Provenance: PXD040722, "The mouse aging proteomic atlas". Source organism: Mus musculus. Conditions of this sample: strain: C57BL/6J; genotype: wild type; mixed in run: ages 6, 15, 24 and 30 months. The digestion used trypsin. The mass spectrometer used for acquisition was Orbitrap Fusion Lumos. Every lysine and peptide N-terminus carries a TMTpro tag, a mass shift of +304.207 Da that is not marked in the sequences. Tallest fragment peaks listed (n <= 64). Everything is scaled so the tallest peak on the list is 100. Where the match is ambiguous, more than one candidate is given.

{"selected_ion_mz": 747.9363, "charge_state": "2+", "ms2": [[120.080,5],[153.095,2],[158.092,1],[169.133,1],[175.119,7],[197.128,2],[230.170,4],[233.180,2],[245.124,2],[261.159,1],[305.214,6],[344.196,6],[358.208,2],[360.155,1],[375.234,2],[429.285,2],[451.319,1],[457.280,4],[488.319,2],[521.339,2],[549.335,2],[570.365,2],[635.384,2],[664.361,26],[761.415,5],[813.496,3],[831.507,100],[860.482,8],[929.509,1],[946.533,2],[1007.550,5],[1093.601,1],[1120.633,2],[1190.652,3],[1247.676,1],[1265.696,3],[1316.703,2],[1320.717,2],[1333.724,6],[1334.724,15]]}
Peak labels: 175.119 y_1 +R | 375.234 y_3 +LS | 488.319 y_4 +I | 635.384 y_5 +F | 831.507 y_7 +PV | 946.533 y_8 +D | 1093.601 y_9 +F | 549.335 b_2 +PF | 664.361 b_3 +D | 761.415 b_4 +P | 860.482 b_5 +V | 1007.550 b_6 +F | 1120.633 b_7 +I | 158.092 y_1-NH3 | 245.124 y_2-NH3 | 358.208 y_3-NH3 | 813.496 y_7-H2O | 929.509 y_8-NH3 | 521.339 a_2 | 169.133 internal PV-CO | 197.128 internal PV | 261.159 internal FI | 344.196 internal PVF | 360.155 internal FDP | 457.280 internal PVFI | 570.365 internal PVFIL | 120.080 imm(F) | 305.214 intact tag
Matches:
#1 PFDPVFILSR | very high, 99%
Modifications: only the fixed ones
Monoisotopic mass: 1493.8567 Da
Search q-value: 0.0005
Protein: Cytochrome P450 2F2 (Cyp2f2, P33267)
Taxon: Mus musculus
Observed mass: 1493.858 Da